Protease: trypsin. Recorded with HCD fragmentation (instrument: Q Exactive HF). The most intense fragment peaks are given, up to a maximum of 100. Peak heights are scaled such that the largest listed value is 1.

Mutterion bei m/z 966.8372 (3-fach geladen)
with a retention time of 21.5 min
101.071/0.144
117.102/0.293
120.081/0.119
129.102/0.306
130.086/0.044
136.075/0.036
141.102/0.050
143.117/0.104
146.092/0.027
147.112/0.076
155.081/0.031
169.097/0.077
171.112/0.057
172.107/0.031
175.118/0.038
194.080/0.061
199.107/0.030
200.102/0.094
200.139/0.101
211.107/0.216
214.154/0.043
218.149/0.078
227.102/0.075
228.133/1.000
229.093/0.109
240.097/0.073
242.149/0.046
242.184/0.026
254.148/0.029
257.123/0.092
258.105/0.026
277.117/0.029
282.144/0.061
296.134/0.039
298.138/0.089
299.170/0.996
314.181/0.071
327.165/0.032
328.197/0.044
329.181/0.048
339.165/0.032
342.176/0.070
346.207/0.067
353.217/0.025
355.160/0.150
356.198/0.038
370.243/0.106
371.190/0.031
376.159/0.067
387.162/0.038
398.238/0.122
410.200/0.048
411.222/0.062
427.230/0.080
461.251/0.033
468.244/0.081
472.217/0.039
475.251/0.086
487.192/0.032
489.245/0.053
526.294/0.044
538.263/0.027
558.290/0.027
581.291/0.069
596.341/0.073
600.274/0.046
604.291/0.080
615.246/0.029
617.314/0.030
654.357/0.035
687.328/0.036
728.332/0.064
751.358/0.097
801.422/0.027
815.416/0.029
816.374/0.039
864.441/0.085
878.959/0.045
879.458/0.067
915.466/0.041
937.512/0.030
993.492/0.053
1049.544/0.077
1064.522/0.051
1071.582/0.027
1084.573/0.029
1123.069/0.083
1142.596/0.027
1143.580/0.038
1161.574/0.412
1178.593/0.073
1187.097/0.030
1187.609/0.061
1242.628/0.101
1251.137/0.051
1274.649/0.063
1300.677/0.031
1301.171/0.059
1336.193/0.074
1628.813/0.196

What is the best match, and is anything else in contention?
VQAVQQFGGNIKPEQLPAELFEEQAK
Confidence in the match: 99%

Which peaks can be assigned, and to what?
147.11 → y1
218.15 → y2
346.21 → y3
475.25 → y4
604.29 → y5
751.36 → y6
864.44 → y7
993.49 → y8
1064.52 → y9
1161.57 → y10
581.29 → y10²⁺
1274.65 → y11
1628.81 → y14
878.96 → y15²⁺
1049.54 → y19²⁺
1123.07 → y20²⁺
1187.10 → y21²⁺
1251.14 → y22²⁺
1300.68 → y23²⁺
1336.19 → y24²⁺
228.13 → b2
299.17 → b3
398.24 → b4
526.29 → b5
654.36 → b6
801.42 → b7
915.47 → b9
1142.60 → b11
129.10 → y1-H2O
130.09 → y1-NH3
328.20 → y3-H2O
329.18 → y3-NH3
1178.59 → y21-NH3²⁺
1242.63 → y22-NH3²⁺
211.11 → b2-NH3
282.14 → b3-NH3
200.14 → a2
370.24 → a4
141.10 → internal PA-CO
143.12 → internal AV-CO
169.10 → internal PA
171.11 → internal AV
172.11 → internal QA-CO
199.11 → internal PE-CO
200.10 → internal QA
214.15 → internal QL-CO
227.10 → internal PE
229.09 → internal GGN
242.15 → internal QL
242.18 → internal IK
257.12 → internal QQ
277.12 → internal FE
298.14 → internal PAE
342.18 → internal GGNI
355.16 → internal PEQ
371.19 → internal EQL
376.16 → internal FGGN
411.22 → internal LPAE
427.23 → internal QAVQ
468.24 → internal PEQL
558.29 → internal PAELF
687.33 → internal PAELFE
101.07 → imm. Q
120.08 → imm. F
879.46 → y15²⁺+i
1187.61 → y21²⁺+i
1301.17 → y23²⁺+i

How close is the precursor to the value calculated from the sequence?
Theoretical m/z = 966.8381, thus error = -0.9 ppm.

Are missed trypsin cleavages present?
No site was missed.